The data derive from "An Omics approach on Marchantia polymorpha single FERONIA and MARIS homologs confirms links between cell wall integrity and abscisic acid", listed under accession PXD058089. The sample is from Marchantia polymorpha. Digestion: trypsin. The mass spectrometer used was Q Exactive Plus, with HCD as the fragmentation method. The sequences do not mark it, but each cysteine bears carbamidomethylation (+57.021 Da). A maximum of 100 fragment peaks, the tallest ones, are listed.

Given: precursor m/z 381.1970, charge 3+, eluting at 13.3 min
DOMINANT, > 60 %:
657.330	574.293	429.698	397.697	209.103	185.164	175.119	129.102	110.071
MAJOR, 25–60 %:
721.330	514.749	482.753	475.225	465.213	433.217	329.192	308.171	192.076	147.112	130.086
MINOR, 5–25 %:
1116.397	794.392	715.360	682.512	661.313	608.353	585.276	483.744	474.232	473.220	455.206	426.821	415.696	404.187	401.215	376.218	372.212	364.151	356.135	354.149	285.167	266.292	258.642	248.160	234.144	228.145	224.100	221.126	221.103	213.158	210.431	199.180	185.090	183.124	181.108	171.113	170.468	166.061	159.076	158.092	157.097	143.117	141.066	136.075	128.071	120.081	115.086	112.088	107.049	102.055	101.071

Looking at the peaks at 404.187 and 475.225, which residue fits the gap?
The two peaks differ by 71.038; this matches alanine (A), residue mass 71.037.

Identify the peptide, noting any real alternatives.
IVAHM[Oxidation]VANDR
Match probability: 99%

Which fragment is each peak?
ion	m/z
y(1)+	175.119
y(3)+	404.187
y(4)+	475.225
y(5)+	574.293
y(6)+	721.330
y(7)++	429.698
y(8)++	465.213
y(9)++	514.749
b(2)+	213.158
y(1)-NH3+	158.092
y(6)-CH4SO+	657.330
y(7)-CH4SO+	794.392
y(7)-CH4SO++	397.697
y(8)-CH4SO++	433.217
y(9)-CH4SO++	482.753
a(2)+	185.164
int(VAH)	308.171
int(VAHM[Oxidation])	455.206
H immonium	110.071
R-NH3 immonium	112.088

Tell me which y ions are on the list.
y1, y3, y4, y5, y6, y7, y8 and y9.

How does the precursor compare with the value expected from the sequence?
Since the calculated m/z is 381.1976, the error works out to -1.6 ppm.

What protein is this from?
Glucose-6-phosphate isomerase (Mp_7g05790, A0AAF6BWJ8), residues 605 to 614; the same sequence is also encoded elsewhere (other genes: 1).